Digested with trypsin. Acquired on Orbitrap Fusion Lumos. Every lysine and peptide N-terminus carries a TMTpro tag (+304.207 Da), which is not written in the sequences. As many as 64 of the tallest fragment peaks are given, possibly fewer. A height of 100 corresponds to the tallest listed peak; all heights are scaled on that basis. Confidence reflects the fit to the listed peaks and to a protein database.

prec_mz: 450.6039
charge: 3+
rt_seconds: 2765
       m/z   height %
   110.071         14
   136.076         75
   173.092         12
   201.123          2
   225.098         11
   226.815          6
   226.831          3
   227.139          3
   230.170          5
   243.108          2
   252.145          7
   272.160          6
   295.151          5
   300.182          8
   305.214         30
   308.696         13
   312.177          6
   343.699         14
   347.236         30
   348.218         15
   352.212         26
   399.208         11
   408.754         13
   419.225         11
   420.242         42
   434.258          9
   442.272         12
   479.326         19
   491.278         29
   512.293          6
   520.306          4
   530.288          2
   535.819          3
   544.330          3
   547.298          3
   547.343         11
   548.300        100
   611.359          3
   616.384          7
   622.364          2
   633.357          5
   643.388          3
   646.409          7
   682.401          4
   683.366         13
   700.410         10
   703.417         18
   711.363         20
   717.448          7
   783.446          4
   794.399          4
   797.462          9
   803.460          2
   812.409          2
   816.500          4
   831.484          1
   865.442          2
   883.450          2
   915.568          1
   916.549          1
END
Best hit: ELVAHALHR
ID confidence: very likely
Alternative assignments: none
Molecular formula: C54[13C]7H101N17[15N]2O15
Calculated monoisotopic mass: 1348.7900 Da
Precursor mass error: -0.1 ppm
Intensity explained: 14%
Bond coverage: 5 of 8
Identified fragments:
immonium H 110.071
y2-NH3 295.151
tag ion 305.214
y2 312.177
b1 434.258
b2 547.343
y5 633.357
b3 646.409
b4 717.448
y7 803.460
y8 916.549